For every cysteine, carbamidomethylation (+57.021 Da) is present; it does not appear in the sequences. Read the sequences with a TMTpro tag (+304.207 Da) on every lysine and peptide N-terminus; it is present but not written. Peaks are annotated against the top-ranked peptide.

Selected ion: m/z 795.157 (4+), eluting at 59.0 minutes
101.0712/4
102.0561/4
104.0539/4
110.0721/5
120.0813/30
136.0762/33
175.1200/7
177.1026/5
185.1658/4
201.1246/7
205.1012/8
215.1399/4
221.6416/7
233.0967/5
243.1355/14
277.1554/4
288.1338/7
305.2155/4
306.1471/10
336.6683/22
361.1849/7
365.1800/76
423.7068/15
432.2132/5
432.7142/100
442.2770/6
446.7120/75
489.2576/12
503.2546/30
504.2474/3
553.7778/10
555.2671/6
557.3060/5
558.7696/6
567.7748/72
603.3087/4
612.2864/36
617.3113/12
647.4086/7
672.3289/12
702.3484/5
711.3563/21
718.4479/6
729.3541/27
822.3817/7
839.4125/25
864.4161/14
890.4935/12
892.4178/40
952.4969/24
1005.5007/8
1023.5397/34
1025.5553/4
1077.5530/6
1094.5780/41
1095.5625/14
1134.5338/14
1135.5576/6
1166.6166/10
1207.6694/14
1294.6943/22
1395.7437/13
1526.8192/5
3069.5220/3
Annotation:
| m/z | ion |
|---|---|
| 175.1200 | y1 |
| 361.1849 | y3 |
| 555.2671 | y5 |
| 612.2864 | y6 |
| 711.3563 | y7 |
| 839.4125 | y8 |
| 952.4969 | y9 |
| 1023.5397 | y10 |
| 1094.5780 | y11 |
| 1207.6694 | y12 |
| 1294.6943 | y13 |
| 1395.7437 | y14 |
| 442.2770 | b1 |
| 221.6416 | b1++ |
| 557.3060 | b2 |
| 672.3289 | b3 |
| 336.6683 | b3++ |
| 729.3541 | b4 |
| 365.1800 | b4++ |
| 892.4178 | b5 |
| 446.7120 | b5++ |
| 1005.5007 | b6 |
| 503.2546 | b6++ |
| 567.7748 | b7++ |
| 617.3113 | b8++ |
| 1077.5530 | y11-NH3 |
| 558.7696 | b7-H2O++ |
| 864.4161 | a5 |
| 201.1246 | int SL |
| 205.1012 | int TM-CO |
| 215.1399 | int LE-CO |
| 233.0967 | int TM |
| 243.1355 | int LE |
| 277.1554 | int YL |
| 288.1338 | int GFT-H2O |
| 306.1471 | int GFT |
| 101.0712 | immonium Q |
| 102.0561 | immonium E |
| 104.0539 | immonium M |
| 110.0721 | immonium H |
| 120.0813 | immonium F |
| 136.0762 | immonium Y |
| 305.2155 | tag ion |
Putative IDs:
- HDDGYLEVIGFTMTSLAALQVGGHGER, 0.99
Modified residues: only the fixed ones
Formula: C133[13C]7H218N36[15N]2O44S
Calculated mass: 3176.5885 Da
Intensity explained: 76%
Bonds covered: 20 of 26
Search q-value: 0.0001
Species: Mus musculus

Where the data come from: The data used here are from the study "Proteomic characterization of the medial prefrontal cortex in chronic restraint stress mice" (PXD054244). The sample is from Mus musculus. Conditions of this sample: material: medial prefrontal cortex. Cleaved with trypsin. Acquired on Orbitrap Fusion Lumos.